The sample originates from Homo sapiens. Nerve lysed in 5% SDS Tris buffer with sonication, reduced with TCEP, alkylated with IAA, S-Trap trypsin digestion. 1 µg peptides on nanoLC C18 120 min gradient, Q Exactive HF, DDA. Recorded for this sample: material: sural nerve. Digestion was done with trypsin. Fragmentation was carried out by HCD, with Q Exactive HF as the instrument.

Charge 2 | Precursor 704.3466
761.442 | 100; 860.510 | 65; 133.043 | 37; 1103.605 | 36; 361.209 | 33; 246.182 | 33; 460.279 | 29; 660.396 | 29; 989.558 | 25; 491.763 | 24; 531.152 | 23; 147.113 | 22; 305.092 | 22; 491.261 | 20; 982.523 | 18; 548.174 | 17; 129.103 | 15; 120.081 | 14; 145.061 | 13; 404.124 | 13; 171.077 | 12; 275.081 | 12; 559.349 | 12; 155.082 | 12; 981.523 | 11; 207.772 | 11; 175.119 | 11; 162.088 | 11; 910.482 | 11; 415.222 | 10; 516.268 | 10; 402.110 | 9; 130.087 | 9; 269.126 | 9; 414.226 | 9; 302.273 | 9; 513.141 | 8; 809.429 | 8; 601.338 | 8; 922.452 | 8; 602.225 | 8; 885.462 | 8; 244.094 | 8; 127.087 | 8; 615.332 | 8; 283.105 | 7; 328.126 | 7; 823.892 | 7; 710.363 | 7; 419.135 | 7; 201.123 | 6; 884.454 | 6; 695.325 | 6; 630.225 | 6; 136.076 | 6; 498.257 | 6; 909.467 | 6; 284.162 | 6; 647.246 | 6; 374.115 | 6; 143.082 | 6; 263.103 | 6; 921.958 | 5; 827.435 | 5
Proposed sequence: SGC[Carbamidomethyl]NEVTTVVDVK
Certainty: confident, 99%
Modified residues: carbamidomethylation on C3
Molecular formula: C57H98N16O23S
Theoretical neutral mass: 1406.6711 Da
Matched intensity: 63%
Bond coverage: 11 of 12
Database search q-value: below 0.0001
Protein's organism: Homo sapiens
Measured neutral mass: 1406.679 Da
Fragment annotation: y1-H2O at 129.103 | y1-NH3 at 130.087 | immonium C(cam) at 133.043 | b2 at 145.061 | y1 at 147.113 | int(VT) at 201.123 | int(NE) at 244.094 | y2 at 246.182 | int(C[Carbamidomethyl]N) at 275.081 | b3 at 305.092 | y3 at 361.209 | b4-NH3 at 402.110 | int(C[Carbamidomethyl]NE) at 404.124 | int(TVVD) at 415.222 | b4 at 419.135 | y4 at 460.279 | b5-NH3 at 531.152 | b5 at 548.174 | y5 at 559.349 | b6-NH3 at 630.225 | b6 at 647.246 | y6 at 660.396 | y7 at 761.442 | y8 at 860.510 | y9 at 989.558 | y10 at 1103.605